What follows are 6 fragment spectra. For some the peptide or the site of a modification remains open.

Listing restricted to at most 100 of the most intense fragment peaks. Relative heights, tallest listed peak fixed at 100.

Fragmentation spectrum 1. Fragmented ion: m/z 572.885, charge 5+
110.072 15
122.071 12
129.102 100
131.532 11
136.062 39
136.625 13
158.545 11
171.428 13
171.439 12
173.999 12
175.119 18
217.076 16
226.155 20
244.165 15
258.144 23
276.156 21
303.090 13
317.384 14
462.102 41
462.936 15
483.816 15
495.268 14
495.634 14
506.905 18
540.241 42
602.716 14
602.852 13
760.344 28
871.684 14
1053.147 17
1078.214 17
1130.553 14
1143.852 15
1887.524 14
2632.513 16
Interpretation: unidentified

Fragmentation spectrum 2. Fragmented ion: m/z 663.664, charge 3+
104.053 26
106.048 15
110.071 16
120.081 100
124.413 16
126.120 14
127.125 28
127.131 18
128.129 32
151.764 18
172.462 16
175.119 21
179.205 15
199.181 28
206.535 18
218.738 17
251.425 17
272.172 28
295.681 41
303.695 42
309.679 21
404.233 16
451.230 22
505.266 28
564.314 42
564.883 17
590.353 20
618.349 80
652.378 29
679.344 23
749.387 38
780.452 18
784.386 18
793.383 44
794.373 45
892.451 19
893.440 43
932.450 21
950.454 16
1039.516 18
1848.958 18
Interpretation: unidentified

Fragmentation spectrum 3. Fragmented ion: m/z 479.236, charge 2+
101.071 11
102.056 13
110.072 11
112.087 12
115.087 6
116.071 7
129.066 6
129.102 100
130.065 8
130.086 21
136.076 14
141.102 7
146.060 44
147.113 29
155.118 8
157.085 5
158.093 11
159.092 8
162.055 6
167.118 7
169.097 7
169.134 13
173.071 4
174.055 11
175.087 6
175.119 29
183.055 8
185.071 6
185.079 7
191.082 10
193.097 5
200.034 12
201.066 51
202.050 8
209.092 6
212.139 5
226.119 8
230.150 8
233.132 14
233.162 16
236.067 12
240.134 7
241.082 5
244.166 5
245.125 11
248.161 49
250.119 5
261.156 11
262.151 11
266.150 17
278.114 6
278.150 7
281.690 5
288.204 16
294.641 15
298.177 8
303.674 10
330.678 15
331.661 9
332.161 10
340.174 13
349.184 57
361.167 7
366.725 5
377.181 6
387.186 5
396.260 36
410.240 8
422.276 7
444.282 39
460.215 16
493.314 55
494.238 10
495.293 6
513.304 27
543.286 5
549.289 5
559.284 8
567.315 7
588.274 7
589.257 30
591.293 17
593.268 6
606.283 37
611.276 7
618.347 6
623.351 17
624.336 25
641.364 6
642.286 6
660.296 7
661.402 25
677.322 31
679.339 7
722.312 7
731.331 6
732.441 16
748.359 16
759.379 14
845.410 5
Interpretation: none found

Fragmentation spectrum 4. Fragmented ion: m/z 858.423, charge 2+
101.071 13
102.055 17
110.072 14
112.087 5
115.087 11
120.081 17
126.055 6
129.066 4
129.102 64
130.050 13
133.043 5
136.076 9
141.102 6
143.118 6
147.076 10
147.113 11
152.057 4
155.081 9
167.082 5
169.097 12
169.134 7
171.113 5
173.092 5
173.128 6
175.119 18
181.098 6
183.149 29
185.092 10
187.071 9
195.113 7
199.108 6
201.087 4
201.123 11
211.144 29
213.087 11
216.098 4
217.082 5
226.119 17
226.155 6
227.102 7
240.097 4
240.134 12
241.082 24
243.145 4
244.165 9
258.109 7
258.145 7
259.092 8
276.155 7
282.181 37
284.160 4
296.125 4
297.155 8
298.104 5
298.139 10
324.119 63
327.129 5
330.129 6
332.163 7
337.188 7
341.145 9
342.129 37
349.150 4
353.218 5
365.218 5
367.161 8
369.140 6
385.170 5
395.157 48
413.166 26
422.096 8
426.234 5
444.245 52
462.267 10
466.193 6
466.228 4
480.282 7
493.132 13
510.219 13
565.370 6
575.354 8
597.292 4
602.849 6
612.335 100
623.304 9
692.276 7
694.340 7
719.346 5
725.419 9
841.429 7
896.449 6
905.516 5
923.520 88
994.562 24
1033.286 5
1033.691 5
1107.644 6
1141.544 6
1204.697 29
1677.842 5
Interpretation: no confident match

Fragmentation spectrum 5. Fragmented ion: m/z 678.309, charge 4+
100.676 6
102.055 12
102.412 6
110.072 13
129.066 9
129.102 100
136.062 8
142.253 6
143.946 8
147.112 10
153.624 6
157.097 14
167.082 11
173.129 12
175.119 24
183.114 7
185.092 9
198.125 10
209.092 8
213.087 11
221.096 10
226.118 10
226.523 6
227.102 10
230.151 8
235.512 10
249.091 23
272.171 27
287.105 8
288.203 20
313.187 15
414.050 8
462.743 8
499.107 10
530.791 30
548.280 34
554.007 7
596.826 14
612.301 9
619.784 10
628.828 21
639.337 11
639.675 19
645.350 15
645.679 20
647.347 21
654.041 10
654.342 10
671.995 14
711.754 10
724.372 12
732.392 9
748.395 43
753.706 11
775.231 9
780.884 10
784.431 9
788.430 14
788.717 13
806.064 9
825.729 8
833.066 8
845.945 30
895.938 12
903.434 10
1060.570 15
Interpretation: unassigned

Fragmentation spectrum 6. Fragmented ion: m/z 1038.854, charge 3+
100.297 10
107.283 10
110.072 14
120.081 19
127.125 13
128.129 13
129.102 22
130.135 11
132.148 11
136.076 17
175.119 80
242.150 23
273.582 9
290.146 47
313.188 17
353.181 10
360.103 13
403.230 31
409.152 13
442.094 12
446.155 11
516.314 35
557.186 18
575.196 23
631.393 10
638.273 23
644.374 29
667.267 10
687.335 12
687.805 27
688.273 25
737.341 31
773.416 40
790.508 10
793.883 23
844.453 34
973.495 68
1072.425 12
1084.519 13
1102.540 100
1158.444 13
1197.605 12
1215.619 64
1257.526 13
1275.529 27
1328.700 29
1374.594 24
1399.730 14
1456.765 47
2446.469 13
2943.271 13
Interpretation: unidentified

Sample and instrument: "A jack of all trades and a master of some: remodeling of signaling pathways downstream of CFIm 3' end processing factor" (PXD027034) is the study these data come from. Organism: Homo sapiens. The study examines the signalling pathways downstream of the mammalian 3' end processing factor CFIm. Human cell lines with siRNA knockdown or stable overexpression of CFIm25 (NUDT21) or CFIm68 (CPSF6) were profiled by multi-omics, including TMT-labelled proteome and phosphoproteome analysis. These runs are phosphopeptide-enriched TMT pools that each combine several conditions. Run on Q Exactive HF.